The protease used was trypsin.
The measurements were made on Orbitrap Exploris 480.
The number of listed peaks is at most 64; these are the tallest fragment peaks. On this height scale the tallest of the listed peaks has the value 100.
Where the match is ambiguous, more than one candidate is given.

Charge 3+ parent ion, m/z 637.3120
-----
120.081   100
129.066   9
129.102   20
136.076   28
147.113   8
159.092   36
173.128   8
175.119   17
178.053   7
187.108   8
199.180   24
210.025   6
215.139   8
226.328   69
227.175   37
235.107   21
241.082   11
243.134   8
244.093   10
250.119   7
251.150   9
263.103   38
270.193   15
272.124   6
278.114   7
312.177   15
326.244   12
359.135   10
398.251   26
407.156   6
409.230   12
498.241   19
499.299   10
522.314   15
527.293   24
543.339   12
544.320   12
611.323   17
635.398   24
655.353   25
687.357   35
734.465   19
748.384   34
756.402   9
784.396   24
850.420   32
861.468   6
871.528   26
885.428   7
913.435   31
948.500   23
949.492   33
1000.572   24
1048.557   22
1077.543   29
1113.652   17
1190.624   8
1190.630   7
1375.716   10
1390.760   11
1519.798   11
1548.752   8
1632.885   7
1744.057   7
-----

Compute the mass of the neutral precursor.
1908.914 Da, from (m/z − 1.00728) × 3.

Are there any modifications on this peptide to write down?
Negative.

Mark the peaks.
175.119	y1
312.177	y2
498.241	y4
611.323	y5
748.384	y6
861.468	y7
948.500	y8
1077.543	y9
1190.630	y10
1548.752	y13
263.103	b2
235.107	a2
272.124	DVG internal
359.135	GDW internal
120.081	Imm-F
159.092	Imm-W

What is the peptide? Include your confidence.
FDVGDWLESIHLGEHR
Assignment confidence: near certain
Probable second peptide in the scan: LLVVYPWTQR, charge 2, m/z 637.87; its peaks: b2 227.175, b3 326.244, y5 687.357, y6 850.420, y7 949.492, y8 1048.557